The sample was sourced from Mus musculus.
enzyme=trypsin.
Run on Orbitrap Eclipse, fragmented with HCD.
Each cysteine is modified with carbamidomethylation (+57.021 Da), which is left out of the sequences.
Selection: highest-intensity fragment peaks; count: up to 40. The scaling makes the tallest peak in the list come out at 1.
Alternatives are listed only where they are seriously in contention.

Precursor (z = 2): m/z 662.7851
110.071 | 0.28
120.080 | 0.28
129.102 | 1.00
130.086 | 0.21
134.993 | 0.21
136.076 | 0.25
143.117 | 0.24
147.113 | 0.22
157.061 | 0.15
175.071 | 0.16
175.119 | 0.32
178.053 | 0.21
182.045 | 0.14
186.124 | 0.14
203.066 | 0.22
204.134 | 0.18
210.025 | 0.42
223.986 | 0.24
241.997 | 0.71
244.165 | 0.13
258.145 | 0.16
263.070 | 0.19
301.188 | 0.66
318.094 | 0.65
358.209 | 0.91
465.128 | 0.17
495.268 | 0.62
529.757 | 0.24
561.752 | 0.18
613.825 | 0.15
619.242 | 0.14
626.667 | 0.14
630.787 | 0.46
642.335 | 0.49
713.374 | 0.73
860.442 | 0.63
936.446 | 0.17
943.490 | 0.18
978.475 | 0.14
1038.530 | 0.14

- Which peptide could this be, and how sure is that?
  SDDM(+15.99)FAFHGPGK
Probability: 99%
Next best: none in contention

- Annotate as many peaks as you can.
  110.071 is imm. H, 120.080 is imm. F, 129.102 is y1-H2O, 130.086 is y1-NH3, 147.113 is y1, 175.071 is a2, 186.124 is y2-H2O, 203.066 is b2, 204.134 is y2, 263.070 is internal-DM(+15.99), 301.188 is y3, 318.094 is b3, 358.209 is y4, 465.128 is b4, 495.268 is y5, 529.757 is y10-CH4SO^2+, 561.752 is y10^2+, 630.787 is precursor-CH4SO^2+, 642.335 is y6, 713.374 is y7, 860.442 is y8

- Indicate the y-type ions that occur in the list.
  y1, y2, y3, y4, y5, y6, y7, y8 and y10.

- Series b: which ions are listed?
  b2, b3 and b4.